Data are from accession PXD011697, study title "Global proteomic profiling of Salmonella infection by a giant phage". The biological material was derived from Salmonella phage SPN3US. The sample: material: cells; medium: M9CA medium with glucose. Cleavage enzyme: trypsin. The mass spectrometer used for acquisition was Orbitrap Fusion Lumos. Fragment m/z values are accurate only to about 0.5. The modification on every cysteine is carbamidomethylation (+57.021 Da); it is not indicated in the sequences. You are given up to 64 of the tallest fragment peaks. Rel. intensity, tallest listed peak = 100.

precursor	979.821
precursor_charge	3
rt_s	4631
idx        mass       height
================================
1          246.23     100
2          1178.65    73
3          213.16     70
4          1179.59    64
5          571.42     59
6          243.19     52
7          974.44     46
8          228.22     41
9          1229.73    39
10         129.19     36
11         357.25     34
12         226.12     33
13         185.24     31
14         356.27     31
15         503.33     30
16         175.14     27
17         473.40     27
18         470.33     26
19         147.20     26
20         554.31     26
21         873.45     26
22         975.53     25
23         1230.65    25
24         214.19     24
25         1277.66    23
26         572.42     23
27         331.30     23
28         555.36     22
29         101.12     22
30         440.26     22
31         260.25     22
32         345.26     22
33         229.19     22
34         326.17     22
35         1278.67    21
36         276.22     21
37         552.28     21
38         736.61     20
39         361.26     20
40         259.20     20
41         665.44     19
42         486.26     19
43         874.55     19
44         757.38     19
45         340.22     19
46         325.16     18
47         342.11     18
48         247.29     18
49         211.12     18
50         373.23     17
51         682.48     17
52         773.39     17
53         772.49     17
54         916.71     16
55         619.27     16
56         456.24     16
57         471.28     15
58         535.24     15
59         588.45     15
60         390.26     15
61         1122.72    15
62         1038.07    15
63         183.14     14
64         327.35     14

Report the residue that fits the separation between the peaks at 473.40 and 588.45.
That is a gap of 115.05, so it matches aspartate (D) (residue mass 115.03).

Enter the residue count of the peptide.
26 residues.

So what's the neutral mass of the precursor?
2936.441 Da = 3 × (m/z − 1.00728).

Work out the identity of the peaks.
129.19 (y1-H2O); 147.20 (y1); 228.22 (b2); 260.25 (y2); 331.30 (y3); 356.27 (b3); 473.40 (y5); 486.26 (b4-NH3); 503.33 (b4); 571.42 (y6-NH3); 572.42 (y6-NH3 isotope); 588.45 (y6); 736.61 (y14++); 1038.07 (y19++ or b18-H2O++); 1229.73 (y12); 1230.65 (y12 isotope)

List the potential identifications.
LNQM[Oxidation]VNFLQSQFNKPSAEEQDAAALK
Est. probability: 0.99